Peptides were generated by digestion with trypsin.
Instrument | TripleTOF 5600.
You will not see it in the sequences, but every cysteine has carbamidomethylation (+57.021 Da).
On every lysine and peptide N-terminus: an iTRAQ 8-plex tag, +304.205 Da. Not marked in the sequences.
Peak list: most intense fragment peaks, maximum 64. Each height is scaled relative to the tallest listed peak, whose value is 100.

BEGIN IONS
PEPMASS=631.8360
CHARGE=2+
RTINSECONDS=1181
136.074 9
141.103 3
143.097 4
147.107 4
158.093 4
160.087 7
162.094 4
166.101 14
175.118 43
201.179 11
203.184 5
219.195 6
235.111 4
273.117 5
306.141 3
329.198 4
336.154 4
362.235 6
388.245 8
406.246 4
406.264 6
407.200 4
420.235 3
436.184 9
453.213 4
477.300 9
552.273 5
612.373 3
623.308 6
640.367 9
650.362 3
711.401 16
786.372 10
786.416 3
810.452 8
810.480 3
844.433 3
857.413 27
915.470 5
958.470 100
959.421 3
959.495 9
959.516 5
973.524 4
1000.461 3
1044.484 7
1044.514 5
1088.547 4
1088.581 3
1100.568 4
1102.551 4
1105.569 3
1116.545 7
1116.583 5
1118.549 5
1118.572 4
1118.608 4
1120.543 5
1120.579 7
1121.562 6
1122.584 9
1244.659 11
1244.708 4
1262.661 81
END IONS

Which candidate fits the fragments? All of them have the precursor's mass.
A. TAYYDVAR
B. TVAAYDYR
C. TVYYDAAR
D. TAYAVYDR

The answer is D, TAYAVYDR.

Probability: 99%
Assigned peaks: 1262.661 -> precursor; 175.118 -> y_1; 857.413 -> y_7; 711.401 -> b_4; 786.372 -> y_6; 136.074 -> imm Y; 640.367 -> b_3; 436.184 -> y_3-NH3; 477.300 -> b_2; 406.264 -> b_1; 623.308 -> y_5; 552.273 -> y_4; 273.117 -> y_2-NH3; 453.213 -> y_3; 1088.547 -> b_7; 973.524 -> b_6; 158.093 -> y_1-NH3; 612.373 -> a_3; 810.480 -> b_5